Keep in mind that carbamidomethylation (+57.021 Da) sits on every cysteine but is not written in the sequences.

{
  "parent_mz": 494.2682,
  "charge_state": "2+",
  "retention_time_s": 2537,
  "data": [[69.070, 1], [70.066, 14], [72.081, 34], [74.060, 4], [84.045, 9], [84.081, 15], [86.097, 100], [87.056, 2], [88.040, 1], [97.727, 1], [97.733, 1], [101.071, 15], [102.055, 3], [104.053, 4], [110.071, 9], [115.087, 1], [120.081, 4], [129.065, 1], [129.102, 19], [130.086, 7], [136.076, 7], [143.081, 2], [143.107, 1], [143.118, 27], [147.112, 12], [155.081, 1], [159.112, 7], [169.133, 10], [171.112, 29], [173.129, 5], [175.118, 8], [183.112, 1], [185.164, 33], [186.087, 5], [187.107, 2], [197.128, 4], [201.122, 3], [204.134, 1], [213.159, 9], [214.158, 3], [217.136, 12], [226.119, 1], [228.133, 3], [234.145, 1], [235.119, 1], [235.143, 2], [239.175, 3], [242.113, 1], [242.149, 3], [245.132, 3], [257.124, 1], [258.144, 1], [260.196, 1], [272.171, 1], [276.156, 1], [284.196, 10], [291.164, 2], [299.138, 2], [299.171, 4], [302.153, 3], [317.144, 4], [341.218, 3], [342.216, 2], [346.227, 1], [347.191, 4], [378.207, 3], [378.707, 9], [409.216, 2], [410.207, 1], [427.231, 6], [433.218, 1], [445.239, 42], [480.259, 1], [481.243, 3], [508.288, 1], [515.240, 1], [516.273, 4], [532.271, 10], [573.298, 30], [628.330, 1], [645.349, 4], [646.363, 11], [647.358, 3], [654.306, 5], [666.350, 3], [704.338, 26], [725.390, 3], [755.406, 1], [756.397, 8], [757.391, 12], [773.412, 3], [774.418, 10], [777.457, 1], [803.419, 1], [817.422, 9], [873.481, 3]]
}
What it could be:
1. AVIMGAPGSGK (confidence 0.99)
PTMs: none; Elemental formula: C42H74N12O13S; Monoisotopic mass: 986.5219 Da; Share of listed intensity explained: 67%; Backbone bonds with an ion: 8 of 10; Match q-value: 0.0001; From protein: GTP:AMP phosphotransferase AK3, mitochondrial (Ak3, Q9WTP7); Protein positions: 10-20
Labelled peaks:
147.112 y1
204.134 y2
291.164 y3
445.239 y5
516.273 y6
573.298 y7
704.338 y8
817.422 y9
409.216 y9^2
171.112 b2
284.196 b3
129.102 y1-18
130.086 y1-17
187.107 y2-17
427.231 y5-18
143.118 a2
101.071 int. GA-28
129.065 int. GA
155.081 int. PG
185.164 int. VI-28
213.159 int. VI
217.136 int. IM-28
226.119 int. GAP
242.113 int. PGS
245.132 int. IM
302.153 int. IMG
70.066 imm(P)
72.081 imm(V)
84.081 imm(K-17)
86.097 imm(L/I)
104.053 imm(M)

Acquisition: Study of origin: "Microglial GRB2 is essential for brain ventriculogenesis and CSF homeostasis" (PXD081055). Sample species: Mus musculus. Experimental condition: material: whole brain; genotype: wild type (Grb2 fl/fl control). The digest was prepared with trypsin. Fragmentation was carried out by HCD, with Q Exactive Plus as the instrument.